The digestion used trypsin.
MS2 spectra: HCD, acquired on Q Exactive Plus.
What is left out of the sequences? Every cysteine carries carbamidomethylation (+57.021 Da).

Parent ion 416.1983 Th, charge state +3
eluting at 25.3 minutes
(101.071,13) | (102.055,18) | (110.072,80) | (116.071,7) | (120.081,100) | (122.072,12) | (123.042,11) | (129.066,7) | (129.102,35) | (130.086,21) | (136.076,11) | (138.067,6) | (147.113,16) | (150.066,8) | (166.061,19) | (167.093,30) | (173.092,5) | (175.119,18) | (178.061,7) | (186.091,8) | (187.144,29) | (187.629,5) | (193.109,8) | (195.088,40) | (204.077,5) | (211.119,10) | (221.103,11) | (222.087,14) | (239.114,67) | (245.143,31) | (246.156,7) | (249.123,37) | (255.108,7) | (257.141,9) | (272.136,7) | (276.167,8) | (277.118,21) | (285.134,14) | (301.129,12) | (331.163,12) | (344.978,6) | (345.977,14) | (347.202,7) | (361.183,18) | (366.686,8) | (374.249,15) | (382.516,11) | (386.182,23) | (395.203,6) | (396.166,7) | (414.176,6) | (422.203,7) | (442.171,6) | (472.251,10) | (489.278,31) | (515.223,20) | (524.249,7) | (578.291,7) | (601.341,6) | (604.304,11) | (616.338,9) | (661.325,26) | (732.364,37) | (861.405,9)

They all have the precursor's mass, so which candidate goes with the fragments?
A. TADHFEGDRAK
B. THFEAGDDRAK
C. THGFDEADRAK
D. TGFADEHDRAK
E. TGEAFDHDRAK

THFEAGDDRAK, listed as B.

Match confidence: 99%
Annotated peaks: 101.07 -> AG-CO internal, 102.06 -> immonium E, 110.07 -> immonium H, 120.08 -> immonium F, 129.07 -> AG internal, 129.10 -> y1-H2O, 130.09 -> y1-NH3, 147.11 -> y1, 187.63 -> y3^2, 211.12 -> a2, 221.10 -> b2-H2O, 239.11 -> b2, 245.14 -> y4^2, 249.12 -> FE-CO internal, 257.14 -> HF-CO internal, 272.14 -> DR internal, 277.12 -> FE internal, 285.13 -> HF internal, 331.16 -> y6^2, 366.69 -> y7^2, 374.25 -> y3, 382.52 -> y10^3, 386.18 -> b3, 396.17 -> HFE-H2O internal, 414.18 -> HFE internal, 422.20 -> y8-H2O^2, 472.25 -> y4-NH3, 489.28 -> y4, 515.22 -> b4, 604.30 -> y5, 661.33 -> y6, 732.36 -> y7, 861.41 -> y8